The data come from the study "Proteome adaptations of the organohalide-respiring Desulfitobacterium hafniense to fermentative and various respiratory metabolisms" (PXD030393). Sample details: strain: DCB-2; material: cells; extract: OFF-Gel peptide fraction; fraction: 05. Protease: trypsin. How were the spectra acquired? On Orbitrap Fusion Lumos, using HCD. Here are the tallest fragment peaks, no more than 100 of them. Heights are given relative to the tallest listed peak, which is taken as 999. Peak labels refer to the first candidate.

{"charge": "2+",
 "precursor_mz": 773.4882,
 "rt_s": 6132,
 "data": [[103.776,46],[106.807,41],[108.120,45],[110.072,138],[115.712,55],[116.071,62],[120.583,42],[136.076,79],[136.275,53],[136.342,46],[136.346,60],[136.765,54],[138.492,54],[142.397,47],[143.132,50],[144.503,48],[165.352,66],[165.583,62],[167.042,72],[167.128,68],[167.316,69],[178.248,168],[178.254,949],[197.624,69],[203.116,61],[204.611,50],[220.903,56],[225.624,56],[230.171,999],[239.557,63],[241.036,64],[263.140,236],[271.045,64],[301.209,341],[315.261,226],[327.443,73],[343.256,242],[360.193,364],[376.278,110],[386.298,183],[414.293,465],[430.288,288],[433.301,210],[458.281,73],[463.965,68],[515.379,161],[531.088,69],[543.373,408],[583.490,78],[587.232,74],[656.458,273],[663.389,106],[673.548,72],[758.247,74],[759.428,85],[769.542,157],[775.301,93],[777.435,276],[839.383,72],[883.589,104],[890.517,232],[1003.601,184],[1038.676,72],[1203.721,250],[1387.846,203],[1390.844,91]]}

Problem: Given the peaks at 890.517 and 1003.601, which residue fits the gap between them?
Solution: Spacing 113.084 -> leucine or isoleucine (L/I), residue mass 113.084.

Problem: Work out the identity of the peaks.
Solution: [(376.278, "y1 +K[TMT6plex]"), (433.301, "y2 +G"), (663.389, "y4 +TE"), (777.435, "y5 +N"), (890.517, "y6 +L"), (1003.601, "y7 +I"), (1203.721, "y9 +SL"), (343.256, "b1 +[TMT6plex]-I"), (430.288, "b2 +S"), (543.373, "b3 +L"), (656.458, "b4 +I"), (769.542, "b5 +L"), (883.589, "b6 +N"), (759.428, "y5-H2O"), (315.261, "a1"), (515.379, "a3"), (230.171, "intact tag")]

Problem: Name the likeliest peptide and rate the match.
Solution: [TMT6plex]-ISLILNTEGK[TMT6plex]
Probability correct: 0.99
Alternative assignments: none found

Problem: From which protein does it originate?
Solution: Glutamate--tRNA ligase (gltX, Q250Q8), residues 239 to 248.

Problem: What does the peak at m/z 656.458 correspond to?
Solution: The ion at m/z 656.458 is b4, corresponding to the first 4 residues (ISLI), charge 1+.

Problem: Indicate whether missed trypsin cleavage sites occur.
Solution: None present.